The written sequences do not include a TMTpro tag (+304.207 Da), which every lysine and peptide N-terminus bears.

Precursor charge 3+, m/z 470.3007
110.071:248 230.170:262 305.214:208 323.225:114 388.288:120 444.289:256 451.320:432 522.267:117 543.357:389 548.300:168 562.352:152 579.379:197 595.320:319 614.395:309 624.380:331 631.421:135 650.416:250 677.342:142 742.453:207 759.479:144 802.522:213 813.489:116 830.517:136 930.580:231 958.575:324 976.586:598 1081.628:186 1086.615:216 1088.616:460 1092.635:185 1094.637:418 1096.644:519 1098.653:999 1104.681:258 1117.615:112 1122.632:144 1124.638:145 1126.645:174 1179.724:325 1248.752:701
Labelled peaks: 451.320 is y1 +K, 579.379 is y2 +Q, 650.416 is y3 +A, 631.421 is b3 +RVA, 759.479 is b4 +Q, 830.517 is b5 +A, 958.575 is b6 +Q, 562.352 is y2-NH3, 543.357 is b2-NH3, 614.395 is b3-NH3, 742.453 is b4-NH3, 813.489 is b5-NH3, 802.522 is a5, 930.580 is a6, 305.214 is cleaved tag
Rank 1: RVAQAQK (95%)
Modified residues: only the fixed ones; Chemical formula: C49[13C]14H111N15[15N]4O16; Monoisotopic mass: 1407.8807 Da; Matched intensity: 31%; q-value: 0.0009; Neutral mass: 1407.880 Da; Residues whose order the peaks leave open: R1-A3

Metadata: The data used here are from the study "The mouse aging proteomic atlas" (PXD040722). In terms of species, the sample is from Mus musculus. Recorded for this sample: strain: C57BL/6J; genotype: wild type; mixed in run: ages 6, 15, 24 and 30 months. Proteolytic enzyme: trypsin. For these measurements the instrument was Orbitrap Fusion Lumos.